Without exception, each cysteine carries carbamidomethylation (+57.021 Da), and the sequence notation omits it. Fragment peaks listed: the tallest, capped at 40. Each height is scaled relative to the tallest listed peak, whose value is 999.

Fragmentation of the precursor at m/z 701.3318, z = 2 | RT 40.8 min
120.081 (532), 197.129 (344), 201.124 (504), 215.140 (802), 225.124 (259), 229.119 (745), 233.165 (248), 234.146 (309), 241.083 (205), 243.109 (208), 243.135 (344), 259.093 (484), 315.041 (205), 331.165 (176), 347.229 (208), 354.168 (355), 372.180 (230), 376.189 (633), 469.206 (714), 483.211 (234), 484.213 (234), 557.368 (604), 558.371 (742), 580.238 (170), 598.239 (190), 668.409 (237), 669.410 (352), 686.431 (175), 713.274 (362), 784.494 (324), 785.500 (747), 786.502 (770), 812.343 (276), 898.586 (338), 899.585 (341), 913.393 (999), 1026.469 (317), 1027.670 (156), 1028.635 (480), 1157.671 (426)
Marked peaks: y_2 +SH at 243.109, y_4 +PE at 469.206, y_6 +DE at 713.274, y_7 +V at 812.343, y_8 +T at 913.393, y_9 +I at 1026.469, b_2 +DL at 229.119, b_3 +F at 376.189, y_5-H2O at 580.238, a_2 at 201.124, Imm-F at 120.081
Candidate: DLFITVDEPESH 99%
Calculated mass: 1400.6460 Da | Error: +2.2 ppm | Backbone bonds with an ion: 7 of 11 | Source protein: Sorting nexin-7 (SNX7, Q9UNH6) | Location: 31-42 | Observed mass: 1400.649 Da

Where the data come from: Sample origin: Homo sapiens. Note that fragmentation was by HCD.